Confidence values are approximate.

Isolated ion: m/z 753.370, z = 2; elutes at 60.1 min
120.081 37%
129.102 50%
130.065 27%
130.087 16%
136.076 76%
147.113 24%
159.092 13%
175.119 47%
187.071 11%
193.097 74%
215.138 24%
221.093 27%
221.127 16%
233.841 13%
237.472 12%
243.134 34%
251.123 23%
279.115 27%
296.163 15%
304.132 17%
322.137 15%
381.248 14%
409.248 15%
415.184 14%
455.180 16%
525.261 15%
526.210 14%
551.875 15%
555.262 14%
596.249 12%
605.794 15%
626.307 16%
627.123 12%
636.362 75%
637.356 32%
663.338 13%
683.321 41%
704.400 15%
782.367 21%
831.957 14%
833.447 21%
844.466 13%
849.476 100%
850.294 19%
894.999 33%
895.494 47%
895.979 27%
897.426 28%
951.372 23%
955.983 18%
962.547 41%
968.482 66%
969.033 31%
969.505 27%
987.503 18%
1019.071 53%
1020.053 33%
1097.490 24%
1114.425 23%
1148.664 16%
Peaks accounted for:
| m/z | ion |
|---|---|
| 175.119 | y1 |
| 683.321 | y6 |
| 897.426 | y8 |
| 1097.490 | y10 |
| 626.307 | y5 |
| 605.794 | y11 2+ |
| 409.248 | b4 |
| 296.163 | b3 |
| 381.248 | a4 |
| 555.262 | y4 |
Top candidate: (pyro)-QALLEADVGAHQDR
Confidence: 90%
Elemental formula: C63H100N20O23 | Monoisotopic mass: 1504.7270 Da | Backbone bonds with an ion: 7 of 13 | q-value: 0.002 | Residues whose order the peaks leave open: Q1-L3, E5-A6, D7-V8, H11-D13

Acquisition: Digested with trypsin. Acquisition instrument: Q Exactive HF.